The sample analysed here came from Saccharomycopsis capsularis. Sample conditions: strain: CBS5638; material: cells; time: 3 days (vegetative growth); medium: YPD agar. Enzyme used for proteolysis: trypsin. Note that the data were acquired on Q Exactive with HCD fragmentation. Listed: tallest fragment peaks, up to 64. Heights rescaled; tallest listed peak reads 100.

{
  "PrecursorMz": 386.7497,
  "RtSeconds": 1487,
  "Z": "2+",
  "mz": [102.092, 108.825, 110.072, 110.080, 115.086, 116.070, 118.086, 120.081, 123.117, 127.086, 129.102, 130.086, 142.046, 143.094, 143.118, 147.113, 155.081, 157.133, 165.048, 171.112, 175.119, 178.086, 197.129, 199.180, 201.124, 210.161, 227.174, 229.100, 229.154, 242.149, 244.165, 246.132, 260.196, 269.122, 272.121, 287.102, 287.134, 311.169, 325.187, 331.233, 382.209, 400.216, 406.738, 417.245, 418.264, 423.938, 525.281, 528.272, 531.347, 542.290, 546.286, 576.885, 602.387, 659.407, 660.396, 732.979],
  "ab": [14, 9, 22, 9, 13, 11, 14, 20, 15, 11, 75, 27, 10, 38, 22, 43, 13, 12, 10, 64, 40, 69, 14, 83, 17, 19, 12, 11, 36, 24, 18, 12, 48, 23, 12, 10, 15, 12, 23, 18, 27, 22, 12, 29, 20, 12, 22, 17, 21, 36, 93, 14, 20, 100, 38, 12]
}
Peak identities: 147.113 (y1 +K); 260.196 (y2 +I); 331.233 (y3 +A); 418.264 (y4 +S); 531.347 (y5 +L); 602.387 (y6 +A); 659.407 (y7 +G); 171.112 (b2 +LG); 242.149 (b3 +A); 129.102 (y1-18); 130.086 (y1-17); 201.124 (y4-17^2+); 143.118 (a2)
Plausible peptides:
1. LGALSAIK 99%
Mods: none | Calculated monoisotopic mass: 771.4854 Da | Error: -0.8 ppm | Matched intensity: 34% | Backbone bonds with an ion: 7 of 7 | Source protein: Mitochondrial import inner membrane translocase subunit TIM17 (DASC09_044720, A0AAV5QRW0) | Position in protein: 51-58 | Neutral mass: 771.485 Da